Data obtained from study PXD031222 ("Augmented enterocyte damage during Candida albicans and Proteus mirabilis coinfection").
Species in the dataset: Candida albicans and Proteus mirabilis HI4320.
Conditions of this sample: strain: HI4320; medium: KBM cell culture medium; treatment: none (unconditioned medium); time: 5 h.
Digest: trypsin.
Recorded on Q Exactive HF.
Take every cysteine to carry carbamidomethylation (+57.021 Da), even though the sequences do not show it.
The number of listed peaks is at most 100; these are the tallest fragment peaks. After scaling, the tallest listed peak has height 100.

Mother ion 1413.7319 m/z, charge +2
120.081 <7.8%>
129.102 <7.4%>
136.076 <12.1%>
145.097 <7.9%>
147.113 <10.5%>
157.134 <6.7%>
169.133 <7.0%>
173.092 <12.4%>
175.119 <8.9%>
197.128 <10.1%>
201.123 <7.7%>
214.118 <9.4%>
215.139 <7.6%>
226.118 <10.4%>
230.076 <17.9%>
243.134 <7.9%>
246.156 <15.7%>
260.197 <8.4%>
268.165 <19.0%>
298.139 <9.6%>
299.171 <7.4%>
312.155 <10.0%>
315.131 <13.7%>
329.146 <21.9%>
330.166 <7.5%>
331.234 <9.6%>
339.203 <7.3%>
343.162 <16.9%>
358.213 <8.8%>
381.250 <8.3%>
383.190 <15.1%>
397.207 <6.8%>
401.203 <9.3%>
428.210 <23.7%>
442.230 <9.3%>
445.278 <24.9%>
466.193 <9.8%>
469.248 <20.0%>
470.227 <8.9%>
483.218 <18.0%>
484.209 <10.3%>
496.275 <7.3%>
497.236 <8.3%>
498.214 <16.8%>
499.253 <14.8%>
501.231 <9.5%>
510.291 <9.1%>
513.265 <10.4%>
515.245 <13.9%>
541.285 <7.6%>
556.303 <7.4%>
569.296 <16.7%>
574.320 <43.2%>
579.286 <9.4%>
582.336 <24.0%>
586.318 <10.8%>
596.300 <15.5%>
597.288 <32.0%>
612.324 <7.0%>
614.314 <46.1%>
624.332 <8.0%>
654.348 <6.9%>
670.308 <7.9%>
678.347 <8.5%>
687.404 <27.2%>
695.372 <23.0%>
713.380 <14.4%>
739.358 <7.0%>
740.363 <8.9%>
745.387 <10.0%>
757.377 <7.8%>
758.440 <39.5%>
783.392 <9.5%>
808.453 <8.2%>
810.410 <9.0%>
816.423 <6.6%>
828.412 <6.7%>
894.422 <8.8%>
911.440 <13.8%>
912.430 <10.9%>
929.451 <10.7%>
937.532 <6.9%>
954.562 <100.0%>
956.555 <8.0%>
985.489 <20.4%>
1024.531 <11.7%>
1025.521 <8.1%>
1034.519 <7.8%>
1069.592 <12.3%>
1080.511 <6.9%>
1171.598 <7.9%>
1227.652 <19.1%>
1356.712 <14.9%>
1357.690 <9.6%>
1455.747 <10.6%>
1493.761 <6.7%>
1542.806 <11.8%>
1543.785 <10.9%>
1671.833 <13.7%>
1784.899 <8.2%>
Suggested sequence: TAIDNVVDTLIESVEGTDPVAIENAIK [99%]
Calculated mass: 2825.4546 Da; Explained intensity: 65%; Backbone bonds with an ion: 22 of 26; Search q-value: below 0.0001; Measured neutral mass: 2825.449 Da
What each peak is: {"y1": 147.113, "y2": 260.197, "y3": 331.234, "y4": 445.278, "y5": 574.320, "y6": 687.404, "y7": 758.440, "y9": 954.562, "y10": 1069.592, "y12": 1227.652, "y13": 1356.712, "y14": 1455.747, "y15": 1542.806, "y16": 1671.833, "y17": 1784.899, "b2": 173.092, "b4": 401.203, "b5": 515.245, "b6": 614.314, "b7": 713.380, "b8": 828.412, "b9": 929.451, "y1-H2O": 129.102, "y5-H2O": 556.303, "y9-NH3": 937.532, "b3-H2O": 268.165, "b4-H2O": 383.190, "b5-H2O": 497.236, "b5-NH3": 498.214, "b6-H2O": 596.300, "b6-NH3": 597.288, "b7-H2O": 695.372, "b8-H2O": 810.410, "b9-H2O": 911.440, "b9-NH3": 912.430, "b10-H2O": 1024.531, "b10-NH3": 1025.521, "a2": 145.097, "a6": 586.318, "int. PV-CO": 169.133, "int. PV": 197.128, "int. NV": 214.118, "int. TL": 215.139, "int. DN": 230.076, "int. IE": 243.134, "int. NAI": 299.171, "int. DPV": 312.155, "int. ENA": 315.131, "int. DNV": 329.146, "int. DTL": 330.166, "int. IDN": 343.162, "int. PVAI": 381.250, "int. IDNV": 442.230, "int. PVAIE": 510.291, "int. PVAIEN": 624.332}